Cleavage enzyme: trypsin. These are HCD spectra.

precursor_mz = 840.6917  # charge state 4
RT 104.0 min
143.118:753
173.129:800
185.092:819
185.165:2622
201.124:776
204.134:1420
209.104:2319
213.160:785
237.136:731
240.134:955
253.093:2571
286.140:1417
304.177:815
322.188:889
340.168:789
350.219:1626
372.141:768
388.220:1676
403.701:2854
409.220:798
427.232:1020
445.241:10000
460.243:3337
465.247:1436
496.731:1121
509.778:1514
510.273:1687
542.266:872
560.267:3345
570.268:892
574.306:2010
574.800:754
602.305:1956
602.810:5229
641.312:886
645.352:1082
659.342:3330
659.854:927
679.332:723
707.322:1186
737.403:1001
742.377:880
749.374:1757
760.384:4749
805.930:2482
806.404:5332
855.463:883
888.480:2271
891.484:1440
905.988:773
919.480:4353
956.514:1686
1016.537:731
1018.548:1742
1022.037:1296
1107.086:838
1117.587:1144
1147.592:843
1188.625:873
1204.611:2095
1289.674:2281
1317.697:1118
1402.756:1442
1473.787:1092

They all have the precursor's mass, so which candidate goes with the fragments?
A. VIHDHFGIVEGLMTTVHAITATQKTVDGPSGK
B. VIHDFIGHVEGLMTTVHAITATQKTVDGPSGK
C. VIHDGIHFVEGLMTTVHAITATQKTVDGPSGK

Option: A; peptide: VIHDHFGIVEGLMTTVHAITATQKTVDGPSGK.

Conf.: almost certain
Peak annotations: {"173.129": "internal TV-CO", "185.092": "internal PS", "185.165": "a2", "201.124": "internal TV", "204.134": "y2", "209.104": "internal HA", "213.160": "b2", "237.136": "internal VH", "253.093": "internal HD", "286.140": "internal VEG", "322.188": "internal HAI", "350.219": "b3", "388.220": "y4", "403.701": "b7(2+)", "409.220": "internal TVHA", "427.232": "y5-H2O", "445.241": "y5", "460.243": "b8(2+)", "465.247": "b4", "509.778": "b9(2+)", "560.267": "y6", "602.305": "b5", "602.810": "b11(2+)", "659.342": "y7", "737.403": "y15(2+)", "742.377": "y8-H2O", "749.374": "b6", "760.384": "y8", "805.930": "y16(2+)", "855.463": "y17(2+)", "888.480": "y9", "891.484": "a8", "905.988": "y18(2+)", "919.480": "b8", "956.514": "y19(2+)", "1016.537": "y10", "1018.548": "b9", "1022.037": "y20(2+)", "1107.086": "y22(2+)", "1117.587": "y11", "1147.592": "b10", "1188.625": "y12", "1204.611": "b11", "1289.674": "y13", "1317.697": "b12", "1402.756": "y14", "1473.787": "y15"}